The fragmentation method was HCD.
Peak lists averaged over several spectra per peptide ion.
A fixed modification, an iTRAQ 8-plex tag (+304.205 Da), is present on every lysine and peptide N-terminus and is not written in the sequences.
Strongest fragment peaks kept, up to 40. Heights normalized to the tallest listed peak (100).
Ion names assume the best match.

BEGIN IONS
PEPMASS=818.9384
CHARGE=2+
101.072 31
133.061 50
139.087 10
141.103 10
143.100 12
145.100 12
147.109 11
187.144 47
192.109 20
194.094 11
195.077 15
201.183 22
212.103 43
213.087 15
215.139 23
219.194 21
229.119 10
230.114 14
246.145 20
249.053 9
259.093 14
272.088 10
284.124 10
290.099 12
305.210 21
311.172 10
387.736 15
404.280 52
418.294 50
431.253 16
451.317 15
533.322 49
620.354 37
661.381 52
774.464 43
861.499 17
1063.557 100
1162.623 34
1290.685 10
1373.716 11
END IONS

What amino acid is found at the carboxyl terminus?
Residue: asparagine (N).

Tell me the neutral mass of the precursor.
Neutral mass = 2 × (m/z − 1.00728) = 1635.862 Da.

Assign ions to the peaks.
* 133.061 = y1
* 246.145 = y2
* 418.294 = b1
* 533.322 = b2
* 661.381 = b3
* 774.464 = b4
* 861.499 = b5
* 1063.557 = b7
* 1162.623 = b8
* 1290.685 = b9
* 229.119 = y2-NH3
* 1373.716 = b10-H2O
* 187.144 = internal TL-CO
* 212.103 = internal QT-H2O
* 215.139 = internal TL
* 230.114 = internal QT
* 272.088 = internal SSD-H2O
* 290.099 = internal SSD
* 101.072 = Q immonium
* 305.210 = cleaved tag

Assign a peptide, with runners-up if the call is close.
IDQLSSDVQTLN
P(correct): 99%

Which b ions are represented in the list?
b1, b2, b3, b4, b5, b7, b8 and b9.

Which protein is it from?
Major outer membrane lipoprotein Lpp (lpp, P69776), residues 27 to 38.

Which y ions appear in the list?
y1 and y2.

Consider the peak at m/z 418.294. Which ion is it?
m/z 418.294 is due to b1, that is, the first residue (I), charge 1+.